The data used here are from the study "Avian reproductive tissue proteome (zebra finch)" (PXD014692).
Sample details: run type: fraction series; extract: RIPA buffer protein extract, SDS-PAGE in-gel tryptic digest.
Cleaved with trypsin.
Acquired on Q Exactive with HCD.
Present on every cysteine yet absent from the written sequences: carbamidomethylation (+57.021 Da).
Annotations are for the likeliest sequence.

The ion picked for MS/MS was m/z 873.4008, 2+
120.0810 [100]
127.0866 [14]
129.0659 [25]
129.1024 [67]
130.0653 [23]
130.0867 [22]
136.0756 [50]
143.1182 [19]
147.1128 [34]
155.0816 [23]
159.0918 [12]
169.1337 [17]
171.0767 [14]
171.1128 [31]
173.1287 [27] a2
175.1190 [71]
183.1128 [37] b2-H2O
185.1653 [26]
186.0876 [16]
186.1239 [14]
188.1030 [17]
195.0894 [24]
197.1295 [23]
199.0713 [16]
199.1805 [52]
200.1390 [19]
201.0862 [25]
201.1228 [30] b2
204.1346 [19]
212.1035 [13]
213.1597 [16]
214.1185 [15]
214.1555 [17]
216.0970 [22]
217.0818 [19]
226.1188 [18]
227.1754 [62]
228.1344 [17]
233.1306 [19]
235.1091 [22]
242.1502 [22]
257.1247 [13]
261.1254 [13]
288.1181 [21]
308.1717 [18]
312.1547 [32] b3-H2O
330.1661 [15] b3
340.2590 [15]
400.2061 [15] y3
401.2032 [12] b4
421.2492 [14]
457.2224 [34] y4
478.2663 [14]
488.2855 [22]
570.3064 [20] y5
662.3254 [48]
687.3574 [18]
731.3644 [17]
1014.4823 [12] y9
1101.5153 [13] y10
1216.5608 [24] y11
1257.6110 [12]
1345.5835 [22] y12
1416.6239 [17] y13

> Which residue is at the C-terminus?
M, that is, methionine.

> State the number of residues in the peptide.
Its length is 16 residues.

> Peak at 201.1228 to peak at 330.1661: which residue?
The interval measures 129.0433 and matches glutamate (E), residue mass 129.0426.

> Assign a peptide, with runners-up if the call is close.
- LSEAEDSDESLLGHLM (99%)